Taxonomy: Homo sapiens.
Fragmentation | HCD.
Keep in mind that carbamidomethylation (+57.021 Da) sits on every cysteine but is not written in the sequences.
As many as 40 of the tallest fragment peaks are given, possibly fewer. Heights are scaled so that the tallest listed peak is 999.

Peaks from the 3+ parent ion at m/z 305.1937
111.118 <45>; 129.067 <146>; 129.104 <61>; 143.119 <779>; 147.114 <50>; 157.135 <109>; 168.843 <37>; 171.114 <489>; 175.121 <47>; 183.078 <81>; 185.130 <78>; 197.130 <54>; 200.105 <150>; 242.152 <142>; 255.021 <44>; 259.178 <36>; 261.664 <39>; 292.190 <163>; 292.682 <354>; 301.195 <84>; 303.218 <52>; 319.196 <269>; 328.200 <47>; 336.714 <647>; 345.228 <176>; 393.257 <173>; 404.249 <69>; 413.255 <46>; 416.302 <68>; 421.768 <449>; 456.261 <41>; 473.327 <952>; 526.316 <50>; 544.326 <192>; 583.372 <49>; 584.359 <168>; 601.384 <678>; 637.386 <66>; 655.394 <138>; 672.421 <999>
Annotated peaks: 147.11 y1; 303.22 y2; 416.30 y3; 473.33 y4; 601.38 y5; 301.20 y5++; 672.42 y6; 336.71 y6++; 393.26 y7++; 421.77 y8++; 129.07 b2; 242.15 b3; 129.10 y1-H2O; 584.36 y5-NH3; 292.68 y5-NH3++; 655.39 y6-NH3; 328.20 y6-NH3++; 413.26 y8-NH3++; 143.12 GL-CO internal; 157.14 LA-CO internal; 171.11 GL internal; 185.13 LA internal; 200.11 AQ internal
Sequences that fit:
  AGLAQGLRK (very strong)
Molecular formula: C39H72N14O11
Calculated monoisotopic mass: 912.5505 Da
Matched intensity: 82%
Backbone bonds with an ion: 8 of 8
Source protein: FK506-binding protein-like (FKBPL, Q9UIM3)
Residues: 338-346
Observed mass: 912.559 Da
Order not fixed by the main ion series: none